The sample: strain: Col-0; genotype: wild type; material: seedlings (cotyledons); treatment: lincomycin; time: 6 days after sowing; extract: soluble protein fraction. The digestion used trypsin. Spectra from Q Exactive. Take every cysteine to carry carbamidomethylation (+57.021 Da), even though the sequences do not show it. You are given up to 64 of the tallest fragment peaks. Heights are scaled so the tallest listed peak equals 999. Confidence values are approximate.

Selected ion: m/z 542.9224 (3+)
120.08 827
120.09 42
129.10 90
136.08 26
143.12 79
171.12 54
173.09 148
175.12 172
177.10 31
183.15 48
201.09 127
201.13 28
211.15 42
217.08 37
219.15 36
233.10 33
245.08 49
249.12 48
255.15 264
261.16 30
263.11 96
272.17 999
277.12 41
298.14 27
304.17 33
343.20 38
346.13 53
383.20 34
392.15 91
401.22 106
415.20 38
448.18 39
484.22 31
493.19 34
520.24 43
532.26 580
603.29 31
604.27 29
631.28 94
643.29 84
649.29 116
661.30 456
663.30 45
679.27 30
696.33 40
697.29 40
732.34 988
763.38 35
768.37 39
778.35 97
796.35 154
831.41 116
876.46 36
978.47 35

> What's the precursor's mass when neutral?
1625.745 Da, which is the difference m/z − 1.00728 multiplied by 3.

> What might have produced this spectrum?
VGFTDEFVAEMEPR, 0.99

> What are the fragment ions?
272.17 is y(2)+ | 732.34 is y(6)+ | 120.08 is F immonium | 532.26 is y(4)+ | 661.30 is y(5)+ | 255.15 is y(2)-NH3+ | 175.12 is y(1)+ | 796.35 is b(7)+ | 173.09 is int AE-CO | 201.09 is int AE | 649.29 is b(6)+ | 831.41 is y(7)+ | 401.22 is y(3)+ | 778.35 is b(7)-H2O+ | 631.28 is b(6)-H2O+ | 392.15 is int DEF | 129.10 is a(2)+ | 643.29 is y(5)-H2O+ | 143.12 is int VA-CO | 171.12 is int VA | 245.08 is int DE | 249.12 is int FT | 520.24 is b(5)+ | 277.12 is int EF | 768.37 is a(7)+ | 217.08 is int TD | 978.47 is y(8)+ | 383.20 is y(3)-H2O+ | 493.19 is int FTDE | 304.17 is b(3)+